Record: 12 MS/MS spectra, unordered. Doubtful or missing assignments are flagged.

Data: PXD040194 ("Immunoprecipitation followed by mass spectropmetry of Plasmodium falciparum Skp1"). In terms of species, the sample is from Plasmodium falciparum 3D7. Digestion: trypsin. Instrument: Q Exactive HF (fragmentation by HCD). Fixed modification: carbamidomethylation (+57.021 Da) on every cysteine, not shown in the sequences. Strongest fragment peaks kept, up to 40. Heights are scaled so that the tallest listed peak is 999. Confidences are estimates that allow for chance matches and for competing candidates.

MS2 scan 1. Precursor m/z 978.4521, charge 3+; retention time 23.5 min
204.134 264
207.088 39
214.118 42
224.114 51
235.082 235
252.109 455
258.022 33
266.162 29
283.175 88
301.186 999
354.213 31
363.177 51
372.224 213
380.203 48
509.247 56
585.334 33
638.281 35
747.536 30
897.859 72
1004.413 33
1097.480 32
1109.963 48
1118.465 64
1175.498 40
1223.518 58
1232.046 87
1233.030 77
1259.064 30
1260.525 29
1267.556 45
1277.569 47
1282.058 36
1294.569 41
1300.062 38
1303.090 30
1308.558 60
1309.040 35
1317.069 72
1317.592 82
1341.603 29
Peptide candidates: {"NHKEEMSQLTGQNSGDVNVEINVAPGK and a calcium ion in place of two protons (+37.947 Da), position not fixed by the fragments": "weak"}
Neutral mass: 2932.334 Da
Labelled peaks:
- 301.19: y3
- 252.11: b2
- 204.13: y2
- 235.08: b2-NH3
- 372.22: y4
- 283.18: y3-H2O
- 897.86: b16++
- 1317.07: b24++
- 1118.47: b20++
- 1308.56: b24-NH3++
- 1223.52: b22-NH3++
- 509.25: b4
- 224.11: a2
- 363.18: b3-NH3
- 1109.96: b20-NH3++
- 380.20: b3
- 1277.57: y24++
- 214.12: int VN
- 638.28: b5
- 585.33: y6
- 1004.41: b18++
- 354.21: y4-H2O
- 266.16: int HK

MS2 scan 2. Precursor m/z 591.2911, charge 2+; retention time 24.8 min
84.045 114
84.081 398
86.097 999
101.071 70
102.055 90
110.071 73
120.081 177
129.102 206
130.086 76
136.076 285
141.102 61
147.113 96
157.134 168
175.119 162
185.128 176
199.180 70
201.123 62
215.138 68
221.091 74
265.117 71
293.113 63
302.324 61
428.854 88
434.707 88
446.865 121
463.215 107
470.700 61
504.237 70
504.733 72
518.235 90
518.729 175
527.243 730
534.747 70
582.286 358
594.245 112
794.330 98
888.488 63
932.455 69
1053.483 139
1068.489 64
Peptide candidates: {"LAELEEALQK with a calcium ion in place of two protons (+37.947 Da) (unlocalised)": "strong"}
Source protein: Keratin, type II cytoskeletal 5 (KRT5, P13647); Neutral mass: 1180.568 Da
Labelled peaks:
- 86.10: imm L/I
- 84.08: imm K-NH3
- 582.29: precursor-H2O++
- 129.10: y1-H2O
- 185.13: b2
- 157.13: a2
- 84.05: imm E-H2O
- 594.25: b5
- 794.33: b7
- 147.11: y1
- 102.06: imm E
- 434.71: y7++
- 130.09: y1-NH3
- 101.07: imm Q
- 534.75: y9++
- 1068.49: y9

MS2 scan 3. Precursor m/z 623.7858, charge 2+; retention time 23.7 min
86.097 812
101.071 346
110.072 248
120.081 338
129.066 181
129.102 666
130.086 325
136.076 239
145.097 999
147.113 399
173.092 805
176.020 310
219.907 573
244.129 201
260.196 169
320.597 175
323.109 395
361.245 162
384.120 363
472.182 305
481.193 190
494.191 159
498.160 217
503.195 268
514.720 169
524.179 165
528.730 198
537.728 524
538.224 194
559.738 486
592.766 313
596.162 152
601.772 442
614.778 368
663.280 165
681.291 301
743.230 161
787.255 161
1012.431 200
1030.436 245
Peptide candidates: {"TAAENDFVTLK and a calcium ion in place of two protons (+37.947 Da), position not fixed by the fragments": "strong"}
Source protein: Keratin, type II cytoskeletal 2 epidermal (KRT2, P35908); Neutral mass: 1245.557 Da
Labelled peaks:
- 145.10: a2
- 86.10: imm L/I
- 173.09: b2
- 129.10: y1-H2O
- 147.11: y1
- 614.78: precursor-H2O++
- 120.08: imm F
- 130.09: y1-NH3
- 244.13: b3
- 528.73: y9-H2O++
- 260.20: y2
- 361.25: y3
- 787.26: b7

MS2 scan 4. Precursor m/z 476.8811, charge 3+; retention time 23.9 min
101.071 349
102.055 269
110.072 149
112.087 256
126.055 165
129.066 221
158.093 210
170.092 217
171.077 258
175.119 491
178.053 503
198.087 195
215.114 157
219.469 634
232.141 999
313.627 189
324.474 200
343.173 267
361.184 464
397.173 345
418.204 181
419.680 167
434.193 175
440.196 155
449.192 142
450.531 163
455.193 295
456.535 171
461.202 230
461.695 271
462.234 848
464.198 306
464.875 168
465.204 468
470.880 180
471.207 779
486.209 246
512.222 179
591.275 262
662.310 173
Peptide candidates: unassigned
Neutral mass: 1427.621 Da

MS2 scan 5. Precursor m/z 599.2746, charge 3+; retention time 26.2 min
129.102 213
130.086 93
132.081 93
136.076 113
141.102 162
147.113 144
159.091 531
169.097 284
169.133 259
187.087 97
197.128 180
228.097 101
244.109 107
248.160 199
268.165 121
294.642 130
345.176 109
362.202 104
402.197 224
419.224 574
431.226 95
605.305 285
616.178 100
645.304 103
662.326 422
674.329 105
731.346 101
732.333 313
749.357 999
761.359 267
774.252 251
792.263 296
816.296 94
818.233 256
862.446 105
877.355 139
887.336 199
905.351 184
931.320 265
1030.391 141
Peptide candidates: {"CAAAGTECLISGWGNTK": "very strong"}
Calculated monoisotopic mass: 1794.8029 Da; Precursor error: -0.5 ppm; Bond coverage: 8 of 16; Source protein: Trypsin (P00761); Neutral mass: 1794.802 Da
Labelled peaks:
- 749.36: y7
- 419.22: y4
- 159.09: imm W
- 662.33: y6
- 732.33: y7-NH3
- 605.31: y5
- 402.20: y4-NH3
- 129.10: y1-H2O
- 248.16: y2
- 147.11: y1
- 294.64: y5-NH3++
- 345.18: y3-NH3
- 244.11: int GW
- 862.45: y8
- 362.20: y3
- 645.30: y6-NH3
- 731.35: y7-H2O
- 130.09: y1-NH3

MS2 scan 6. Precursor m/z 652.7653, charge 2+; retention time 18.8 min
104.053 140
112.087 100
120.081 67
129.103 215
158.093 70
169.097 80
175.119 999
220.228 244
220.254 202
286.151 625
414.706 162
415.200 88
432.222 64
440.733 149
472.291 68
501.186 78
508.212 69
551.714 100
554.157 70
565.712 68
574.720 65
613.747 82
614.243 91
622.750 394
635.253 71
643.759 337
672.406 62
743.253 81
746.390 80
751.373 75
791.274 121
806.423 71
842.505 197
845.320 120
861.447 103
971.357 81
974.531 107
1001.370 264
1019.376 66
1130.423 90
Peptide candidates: {"SAMPEGYVQER, carrying a calcium ion in place of two protons (+37.947 Da) at an undetermined site": "strong"}
Source protein: Green fluorescent protein (GFP, P42212); Neutral mass: 1303.516 Da
Labelled peaks:
- 175.12: y1
- 286.15: y2-H2O
- 643.76: precursor-H2O++
- 1001.37: b9
- 104.05: imm M
- 112.09: imm R-NH3
- 1130.42: b10
- 751.37: y6
- 554.16: b5
- 158.09: y1-NH3
- 508.21: y8++
- 432.22: y3

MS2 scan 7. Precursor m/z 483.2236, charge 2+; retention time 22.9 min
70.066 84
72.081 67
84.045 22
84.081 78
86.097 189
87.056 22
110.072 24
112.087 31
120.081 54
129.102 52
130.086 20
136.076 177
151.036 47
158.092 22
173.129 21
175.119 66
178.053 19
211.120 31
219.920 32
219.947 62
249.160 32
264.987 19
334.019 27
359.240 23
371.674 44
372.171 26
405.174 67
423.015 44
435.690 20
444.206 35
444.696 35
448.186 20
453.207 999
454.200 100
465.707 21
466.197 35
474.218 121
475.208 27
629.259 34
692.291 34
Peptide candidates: unknown
Neutral mass: 964.433 Da

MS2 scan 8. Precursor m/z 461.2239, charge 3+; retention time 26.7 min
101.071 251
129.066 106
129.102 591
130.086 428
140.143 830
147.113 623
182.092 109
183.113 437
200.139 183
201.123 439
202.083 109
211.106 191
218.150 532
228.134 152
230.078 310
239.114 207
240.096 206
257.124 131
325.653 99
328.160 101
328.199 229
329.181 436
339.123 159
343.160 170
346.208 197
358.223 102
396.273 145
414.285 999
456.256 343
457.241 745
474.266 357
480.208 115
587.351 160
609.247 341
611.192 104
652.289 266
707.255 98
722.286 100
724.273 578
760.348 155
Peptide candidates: not identified
Neutral mass: 1380.650 Da

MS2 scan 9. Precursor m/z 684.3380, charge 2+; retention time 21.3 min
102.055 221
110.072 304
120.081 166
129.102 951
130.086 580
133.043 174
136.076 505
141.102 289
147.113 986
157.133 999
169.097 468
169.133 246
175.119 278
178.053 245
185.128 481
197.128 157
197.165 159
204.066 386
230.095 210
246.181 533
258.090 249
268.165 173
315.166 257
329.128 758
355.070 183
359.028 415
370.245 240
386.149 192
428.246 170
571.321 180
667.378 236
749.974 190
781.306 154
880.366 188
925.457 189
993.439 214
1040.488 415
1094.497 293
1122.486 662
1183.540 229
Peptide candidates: {"ALEEANTELEVK with a sodium ion in place of a proton (+21.982 Da); the site is not settled": "strong"}
Source protein: Keratin, type I cytoskeletal 17 (KRT17, Q04695); Neutral mass: 1366.661 Da
Labelled peaks:
- 157.13: a2
- 147.11: y1
- 129.10: y1-H2O
- 1122.49: b10
- 130.09: y1-NH3
- 246.18: y2
- 185.13: b2
- 1094.50: a10
- 1183.54: y10
- 102.06: imm E
- 993.44: b9
- 925.46: y8
- 880.37: b8

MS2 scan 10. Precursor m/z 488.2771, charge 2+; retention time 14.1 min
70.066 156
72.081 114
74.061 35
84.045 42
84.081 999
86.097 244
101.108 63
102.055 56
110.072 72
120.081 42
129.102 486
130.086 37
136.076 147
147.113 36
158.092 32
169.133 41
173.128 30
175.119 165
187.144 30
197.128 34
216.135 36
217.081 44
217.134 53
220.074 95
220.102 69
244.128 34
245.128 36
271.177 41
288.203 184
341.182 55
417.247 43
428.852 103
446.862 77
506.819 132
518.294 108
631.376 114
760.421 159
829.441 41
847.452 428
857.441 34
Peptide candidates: {"KSEITELR": "very strong"}
Calculated monoisotopic mass: 974.5397 Da; Precursor error: -0.0 ppm; Bond coverage: 7 of 7; Source protein: Keratin, type I cytoskeletal 10 (KRT10, P13645); Neutral mass: 974.540 Da
Labelled peaks:
- 84.08: imm K-NH3
- 847.45: y7
- 86.10: imm L/I
- 288.20: y2
- 175.12: y1
- 760.42: y6
- 631.38: y5
- 518.29: y4
- 101.11: a1
- 102.06: imm E
- 417.25: y3
- 84.05: imm E-H2O
- 271.18: y2-NH3
- 829.44: y7-H2O
- 216.14: b2
- 74.06: imm T
- 158.09: y1-NH3

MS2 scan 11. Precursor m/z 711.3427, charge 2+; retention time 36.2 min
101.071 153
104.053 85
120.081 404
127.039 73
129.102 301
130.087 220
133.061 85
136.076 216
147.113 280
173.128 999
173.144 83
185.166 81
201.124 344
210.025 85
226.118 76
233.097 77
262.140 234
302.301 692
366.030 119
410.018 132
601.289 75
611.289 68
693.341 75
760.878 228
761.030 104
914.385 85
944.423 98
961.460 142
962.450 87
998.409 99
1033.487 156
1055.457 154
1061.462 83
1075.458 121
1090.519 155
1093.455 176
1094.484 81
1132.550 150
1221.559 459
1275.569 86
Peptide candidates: no peptide assigned
Neutral mass: 1420.671 Da

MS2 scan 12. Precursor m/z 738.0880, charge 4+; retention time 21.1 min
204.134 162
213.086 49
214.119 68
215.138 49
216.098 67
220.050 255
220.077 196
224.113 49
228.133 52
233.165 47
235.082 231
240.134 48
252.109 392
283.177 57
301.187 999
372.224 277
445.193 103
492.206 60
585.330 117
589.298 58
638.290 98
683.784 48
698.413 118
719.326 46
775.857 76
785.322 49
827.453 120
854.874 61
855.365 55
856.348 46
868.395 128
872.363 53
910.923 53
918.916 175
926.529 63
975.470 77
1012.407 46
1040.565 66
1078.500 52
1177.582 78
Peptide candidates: no reliable match
Neutral mass: 2948.323 Da